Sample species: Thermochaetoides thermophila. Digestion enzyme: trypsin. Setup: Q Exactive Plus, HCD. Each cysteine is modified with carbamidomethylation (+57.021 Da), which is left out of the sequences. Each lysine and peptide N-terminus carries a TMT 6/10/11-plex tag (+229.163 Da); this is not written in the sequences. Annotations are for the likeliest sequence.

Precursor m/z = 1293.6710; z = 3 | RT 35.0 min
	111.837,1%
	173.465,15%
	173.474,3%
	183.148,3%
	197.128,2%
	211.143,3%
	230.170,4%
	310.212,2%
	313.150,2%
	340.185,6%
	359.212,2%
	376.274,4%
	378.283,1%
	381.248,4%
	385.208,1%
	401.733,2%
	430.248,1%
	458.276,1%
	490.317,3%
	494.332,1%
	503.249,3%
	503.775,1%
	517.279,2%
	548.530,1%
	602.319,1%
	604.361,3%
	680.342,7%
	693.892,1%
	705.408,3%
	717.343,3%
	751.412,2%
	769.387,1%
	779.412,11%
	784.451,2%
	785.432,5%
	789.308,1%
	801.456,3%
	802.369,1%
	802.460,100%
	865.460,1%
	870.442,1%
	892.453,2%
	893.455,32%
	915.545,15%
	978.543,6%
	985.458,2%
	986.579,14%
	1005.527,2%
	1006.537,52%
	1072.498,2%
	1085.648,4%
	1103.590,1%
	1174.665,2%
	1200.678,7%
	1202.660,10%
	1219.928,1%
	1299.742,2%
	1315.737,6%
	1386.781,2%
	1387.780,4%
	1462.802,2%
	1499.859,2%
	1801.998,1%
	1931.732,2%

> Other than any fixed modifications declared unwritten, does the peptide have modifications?
None.

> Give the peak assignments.
376.274: y1 +K, 490.317: y2 +N, 604.361: y3 +N, 705.408: y4 +T, 802.460: y5 +P, 401.733: y5(2+), 915.545: y6 +I, 458.276: y6(2+), 986.579: y7 +A, 1085.648: y8 +V, 1200.678: y9 +D, 1299.742: y10 +V, 1462.802: y11 +Y, 1801.998: y14 +PLE, 359.212: b1 +E, 430.248: b2 +A, 517.279: b3 +S, 680.342: b4 +Y, 779.412: b5 +V, 893.455: b6 +N, 1006.537: b7 +I, 1103.590: b8 +P, 1202.660: b9 +V, 1315.737: b10 +I, 1386.781: b11 +A, 1499.859: b12 +L, 784.451: y5-18, 785.432: y5-17, 751.412: a5, 865.460: a6, 978.543: a7, 1174.665: a9, 183.148: int. IP-28, 197.128: int. PV, 211.143: int. IP, 310.212: int. IPV, 313.150: int. PTN, 340.185: int. PLE, 381.248: int. PVIA, 385.208: int. VDVA, 494.332: int. PVIAL, 503.249: int. PLEY, 602.319: int. PLEYV, 717.343: int. PLEYVD, 230.170: intact tag, 1387.780: b11 M+1

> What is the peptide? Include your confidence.
EASYVNIPVIALCDTDSPLEYVDVAIPTNNK
Posterior probability: 0.99

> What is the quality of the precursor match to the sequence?
We calculate m/z 1293.6761, so the error is -4.0 ppm.

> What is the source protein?
Small ribosomal subunit protein uS2 (RPS0, G0RYF9, Chaetomium thermophilum), residues 138 to 168.